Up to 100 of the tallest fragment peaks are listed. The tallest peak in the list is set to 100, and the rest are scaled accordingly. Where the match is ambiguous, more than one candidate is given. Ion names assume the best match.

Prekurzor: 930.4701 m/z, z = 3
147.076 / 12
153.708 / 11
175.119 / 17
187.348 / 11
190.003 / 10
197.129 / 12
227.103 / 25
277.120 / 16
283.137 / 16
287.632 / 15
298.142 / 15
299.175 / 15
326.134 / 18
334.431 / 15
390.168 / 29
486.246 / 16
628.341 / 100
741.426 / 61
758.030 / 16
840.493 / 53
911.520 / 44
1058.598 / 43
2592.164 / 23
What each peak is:
y_1 +R: 175.12
y_5: 628.34
y_6 +I: 741.43
y_7 +V: 840.49
y_9 +FA: 1058.60
int. PE: 227.10
int. PEY: 390.17
Match: VNPEYLSVNWEASGGGAFAVIPLNER
Confidence in the match: uncertain
Measured neutral mass: 2788.388 Da

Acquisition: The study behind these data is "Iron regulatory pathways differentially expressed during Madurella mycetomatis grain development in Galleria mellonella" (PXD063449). Sample origin: Madurella mycetomatis. Sample conditions: strain: MM55; material: mycelia; treatment: iron limitation; time: 7 days; medium: iron-deplete yeast nitrogen base with glucose and glutamine, pH 6.5; extract: SDS lysate, FASP tryptic digest. Cleaved with trypsin. Acquisition: HCD on Q Exactive.